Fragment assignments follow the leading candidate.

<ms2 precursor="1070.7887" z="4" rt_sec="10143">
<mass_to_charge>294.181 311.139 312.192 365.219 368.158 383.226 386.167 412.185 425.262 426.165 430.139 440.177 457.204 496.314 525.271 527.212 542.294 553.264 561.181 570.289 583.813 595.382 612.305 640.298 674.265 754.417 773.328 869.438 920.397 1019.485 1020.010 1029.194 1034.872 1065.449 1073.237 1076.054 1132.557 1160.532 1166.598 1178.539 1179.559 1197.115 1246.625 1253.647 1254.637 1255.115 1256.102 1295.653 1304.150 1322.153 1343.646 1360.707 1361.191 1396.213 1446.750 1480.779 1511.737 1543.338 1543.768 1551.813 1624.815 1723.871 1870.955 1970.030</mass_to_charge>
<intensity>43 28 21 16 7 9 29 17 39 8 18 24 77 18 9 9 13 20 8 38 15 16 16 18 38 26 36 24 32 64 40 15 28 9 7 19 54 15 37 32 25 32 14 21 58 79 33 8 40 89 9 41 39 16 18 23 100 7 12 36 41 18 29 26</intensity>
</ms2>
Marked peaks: 425.262 is y3 +HIR, 754.417 is y6 +TLD, 869.438 is y7 +D, 1166.598 is y10 +PSI, 583.813 is y10 2+, 1253.647 is y11 +S, 1480.779 is y14 +GGL, 1076.054 is y19 2+, 1197.115 is y21 2+ +NQ, 1254.637 is y22 2+ +D, 1304.150 is y23 2+ +V, 1360.707 is y24 2+ +L, 1396.213 is y25 2+ +A, 1446.750 is y26 2+ +T, 1551.813 is y28 2+ +PL, 1034.872 is y28 3+, 311.139 is b2 +YF, 412.185 is b3 +T, 527.212 is b4 +D, 640.298 is b5 +L, 1065.449 is b8 +FDY, 1178.539 is b9 +L, 1870.955 is b33 2+, 1295.653 is y23-NH3 2+, 1160.532 is b9-H2O, 612.305 is a5, 294.181 is int(PLT-H2O), 312.192 is int(PLT), 383.226 is int(PLTA), 426.165 is int(FDY), 457.204 is int(VDNQ), 496.314 is int(PLTAL), 595.382 is int(PLTALV)
Likeliest peptide: YFTDLFDYLPLTALVDNQIFC(cam)LHGGLSPSIDTLDHIR, probability 99%
PTMs: carbamidomethylation on C21 | Calculated monoisotopic mass: 4279.1300 Da | Mass error: -1.0 ppm | Share of listed intensity explained: 47% | Backbone bonds with an ion: 20 of 36 | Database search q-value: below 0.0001 | Taxon: Nematostella vectensis

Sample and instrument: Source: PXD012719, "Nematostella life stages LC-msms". Species of origin: Nematostella vectensis. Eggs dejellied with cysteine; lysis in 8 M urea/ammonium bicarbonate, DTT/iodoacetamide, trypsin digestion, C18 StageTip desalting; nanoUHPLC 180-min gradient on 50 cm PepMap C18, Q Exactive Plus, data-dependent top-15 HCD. The proteins had been digested by trypsin. Method used for fragmentation: HCD.